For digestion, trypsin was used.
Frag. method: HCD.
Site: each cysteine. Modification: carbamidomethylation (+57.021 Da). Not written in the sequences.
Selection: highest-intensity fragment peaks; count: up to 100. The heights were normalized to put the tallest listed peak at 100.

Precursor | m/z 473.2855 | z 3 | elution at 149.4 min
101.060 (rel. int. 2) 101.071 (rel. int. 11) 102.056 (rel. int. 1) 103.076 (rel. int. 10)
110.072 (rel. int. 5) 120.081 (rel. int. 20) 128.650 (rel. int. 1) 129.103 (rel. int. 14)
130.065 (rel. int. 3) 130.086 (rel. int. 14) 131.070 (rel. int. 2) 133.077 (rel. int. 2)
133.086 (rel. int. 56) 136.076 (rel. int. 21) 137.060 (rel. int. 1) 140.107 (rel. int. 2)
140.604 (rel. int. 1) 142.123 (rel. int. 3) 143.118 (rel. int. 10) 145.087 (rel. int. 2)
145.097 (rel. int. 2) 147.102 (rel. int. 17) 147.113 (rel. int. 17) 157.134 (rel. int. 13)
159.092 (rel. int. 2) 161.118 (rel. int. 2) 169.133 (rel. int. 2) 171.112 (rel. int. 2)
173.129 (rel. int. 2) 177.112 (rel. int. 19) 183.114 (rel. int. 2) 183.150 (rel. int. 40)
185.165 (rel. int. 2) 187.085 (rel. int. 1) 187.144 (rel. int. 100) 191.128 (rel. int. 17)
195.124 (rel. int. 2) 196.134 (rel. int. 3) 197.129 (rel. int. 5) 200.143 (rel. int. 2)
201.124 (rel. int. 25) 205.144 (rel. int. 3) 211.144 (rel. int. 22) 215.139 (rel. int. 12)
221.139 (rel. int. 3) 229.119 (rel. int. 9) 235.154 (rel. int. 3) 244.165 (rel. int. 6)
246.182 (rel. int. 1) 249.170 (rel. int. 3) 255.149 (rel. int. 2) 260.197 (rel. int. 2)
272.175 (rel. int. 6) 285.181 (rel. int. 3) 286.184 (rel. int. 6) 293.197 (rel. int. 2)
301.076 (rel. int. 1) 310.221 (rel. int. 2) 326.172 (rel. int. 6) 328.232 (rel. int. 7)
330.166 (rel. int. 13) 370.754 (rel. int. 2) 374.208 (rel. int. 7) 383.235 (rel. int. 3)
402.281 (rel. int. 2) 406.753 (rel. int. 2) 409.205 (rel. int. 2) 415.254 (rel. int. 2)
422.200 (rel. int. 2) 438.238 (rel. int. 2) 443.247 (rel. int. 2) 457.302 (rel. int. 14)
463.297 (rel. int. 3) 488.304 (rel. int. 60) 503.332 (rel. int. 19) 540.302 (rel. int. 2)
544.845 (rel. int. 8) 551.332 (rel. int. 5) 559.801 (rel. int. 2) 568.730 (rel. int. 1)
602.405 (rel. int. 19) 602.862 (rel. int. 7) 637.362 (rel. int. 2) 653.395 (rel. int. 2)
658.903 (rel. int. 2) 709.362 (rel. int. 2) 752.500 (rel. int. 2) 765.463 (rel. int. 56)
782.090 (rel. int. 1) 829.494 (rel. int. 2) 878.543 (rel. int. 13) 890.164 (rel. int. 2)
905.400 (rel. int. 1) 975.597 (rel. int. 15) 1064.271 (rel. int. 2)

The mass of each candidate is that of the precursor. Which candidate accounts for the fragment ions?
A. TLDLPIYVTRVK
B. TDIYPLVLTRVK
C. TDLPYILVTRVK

Candidate A, TLDLPIYVTRVK.

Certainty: 0.99
Peak annotations: 187.144 a2; 488.304 y8++; 765.463 y6; 183.150 int(LP-CO); 201.124 int(VT); 211.144 int(LP); 136.076 immonium Y; 602.405 y5; 503.332 y4; 147.113 y1; 975.597 y8; 129.103 y1-H2O; 130.086 y1-NH3; 330.166 b3; 878.543 y7; 215.139 b2; 229.119 int(LD); 544.845 y9++; 374.208 int(PIY); 326.172 int(DLP); 197.129 b2-H2O; 383.235 y6++; 540.302 b5; 173.129 int(VT-CO); 443.247 b4; 658.903 y11++; 402.281 y3; 415.254 a4; 183.114 int(VT-H2O); 653.395 b6; 246.182 y2